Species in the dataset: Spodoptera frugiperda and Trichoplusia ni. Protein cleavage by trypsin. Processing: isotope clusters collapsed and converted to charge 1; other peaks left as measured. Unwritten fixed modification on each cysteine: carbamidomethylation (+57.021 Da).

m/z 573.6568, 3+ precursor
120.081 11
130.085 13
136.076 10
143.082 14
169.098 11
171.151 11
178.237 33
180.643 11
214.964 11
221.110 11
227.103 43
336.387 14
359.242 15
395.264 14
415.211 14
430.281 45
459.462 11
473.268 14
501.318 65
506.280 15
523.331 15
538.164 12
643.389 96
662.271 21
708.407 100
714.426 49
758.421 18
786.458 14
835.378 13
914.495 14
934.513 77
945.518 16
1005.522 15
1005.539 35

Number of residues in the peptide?
20 residues.

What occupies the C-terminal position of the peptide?
Arginine, symbol R.

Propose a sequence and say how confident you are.
PALLAGGGAPEAAAAAALAR
Estimated confidence: 99%

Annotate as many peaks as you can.
143.082 int. AA
169.098 b2
227.103 int. PE
359.242 y3
395.264 b4
430.281 y4
501.318 y5
506.280 y11++
523.331 b6
643.389 y7
708.407 b9
714.426 y8
914.495 y10
934.513 b11
1005.539 b12

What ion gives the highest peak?
The peak at m/z 708.407 is b9: the first 9 residues (PALLAGGGA), charge 1+.

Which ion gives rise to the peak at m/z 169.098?
Peak at m/z 169.098, assigned b2: the first 2 residues (PA), charge 1+.